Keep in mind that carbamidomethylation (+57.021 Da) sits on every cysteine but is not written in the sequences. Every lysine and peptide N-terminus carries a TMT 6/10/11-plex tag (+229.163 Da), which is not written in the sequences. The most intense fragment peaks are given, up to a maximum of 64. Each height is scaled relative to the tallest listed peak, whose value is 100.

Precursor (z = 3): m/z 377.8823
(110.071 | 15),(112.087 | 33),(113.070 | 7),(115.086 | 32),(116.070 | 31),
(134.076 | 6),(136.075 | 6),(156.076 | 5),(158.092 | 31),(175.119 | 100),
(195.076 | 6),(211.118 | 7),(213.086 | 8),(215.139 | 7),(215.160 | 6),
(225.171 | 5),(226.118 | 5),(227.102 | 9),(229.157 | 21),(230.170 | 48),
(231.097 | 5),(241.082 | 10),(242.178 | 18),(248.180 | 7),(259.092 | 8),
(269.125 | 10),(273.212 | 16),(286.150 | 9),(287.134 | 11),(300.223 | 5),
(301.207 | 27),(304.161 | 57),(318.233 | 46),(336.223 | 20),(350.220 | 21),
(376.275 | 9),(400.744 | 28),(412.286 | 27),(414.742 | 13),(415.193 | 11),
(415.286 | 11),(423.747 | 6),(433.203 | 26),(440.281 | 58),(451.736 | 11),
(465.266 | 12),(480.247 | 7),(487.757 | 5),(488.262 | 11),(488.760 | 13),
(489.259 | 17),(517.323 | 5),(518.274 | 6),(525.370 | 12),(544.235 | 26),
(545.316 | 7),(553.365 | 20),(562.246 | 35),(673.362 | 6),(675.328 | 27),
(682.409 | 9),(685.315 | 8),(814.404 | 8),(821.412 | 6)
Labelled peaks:
175.119,y1
304.161,y2
433.203,y3
562.246,y4
675.328,y5
301.207,b1
229.157,b2++
350.220,b4++
414.742,b5++
158.092,y1-NH3
286.150,y2-H2O
287.134,y2-NH3
415.193,y3-H2O
544.235,y4-H2O
814.404,y6-NH3
440.281,b2-NH3
553.365,b3-NH3
682.409,b4-NH3
273.212,a1
231.097,int. EE-CO
241.082,int. EE-H2O
259.092,int. EE
112.087,immonium R-NH3
230.170,whole tag
Best candidate: ARLEEER
How sure: firm
Mods: only the fixed ones | Calculated mass: 1130.6247 Da | Precursor error: +0.3 ppm | Matched intensity: 57% | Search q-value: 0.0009 | Precursor neutral mass: 1130.625 Da

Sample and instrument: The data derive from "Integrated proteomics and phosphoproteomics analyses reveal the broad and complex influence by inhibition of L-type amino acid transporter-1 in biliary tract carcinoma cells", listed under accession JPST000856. Biological source: Homo sapiens. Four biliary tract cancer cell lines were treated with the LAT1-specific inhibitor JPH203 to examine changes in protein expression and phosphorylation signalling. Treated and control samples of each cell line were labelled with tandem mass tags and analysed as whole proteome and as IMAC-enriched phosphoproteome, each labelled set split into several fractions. Digested with trypsin. Note that the instrument was Q Exactive.